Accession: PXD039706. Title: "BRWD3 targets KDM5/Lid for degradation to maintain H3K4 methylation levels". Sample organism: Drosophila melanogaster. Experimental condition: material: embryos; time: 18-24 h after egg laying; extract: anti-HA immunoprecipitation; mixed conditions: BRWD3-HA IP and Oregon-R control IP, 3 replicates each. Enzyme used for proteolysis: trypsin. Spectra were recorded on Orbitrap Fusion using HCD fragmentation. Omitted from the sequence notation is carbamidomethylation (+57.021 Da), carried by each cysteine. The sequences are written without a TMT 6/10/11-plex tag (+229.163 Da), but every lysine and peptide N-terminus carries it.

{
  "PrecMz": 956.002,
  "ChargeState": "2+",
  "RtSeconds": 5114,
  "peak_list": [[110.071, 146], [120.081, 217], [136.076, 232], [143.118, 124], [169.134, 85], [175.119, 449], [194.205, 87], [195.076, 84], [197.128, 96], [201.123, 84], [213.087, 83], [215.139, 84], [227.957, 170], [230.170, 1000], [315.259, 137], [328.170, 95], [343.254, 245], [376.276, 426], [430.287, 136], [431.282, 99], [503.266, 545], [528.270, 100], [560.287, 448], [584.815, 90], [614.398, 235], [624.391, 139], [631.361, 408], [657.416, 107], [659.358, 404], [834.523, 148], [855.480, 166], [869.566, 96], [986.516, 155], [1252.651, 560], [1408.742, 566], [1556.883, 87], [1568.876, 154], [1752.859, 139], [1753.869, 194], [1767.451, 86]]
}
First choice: GTDGVPVMLQTNFFR [90%]
Intensity explained: 56% | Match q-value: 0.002 | Protein: Protein piwi (piwi, Q9VKM1) | Organism: Drosophila melanogaster | Neutral mass: 1909.989 Da
Annotation: 120.08 immonium F, 175.12 y1, 230.17 whole tag, 328.17 internal-PVM, 503.27 b3, 560.29 b4, 631.36 a5, 659.36 b5, 855.48 b7, 986.52 b8, 1252.65 y10, 1408.74 y12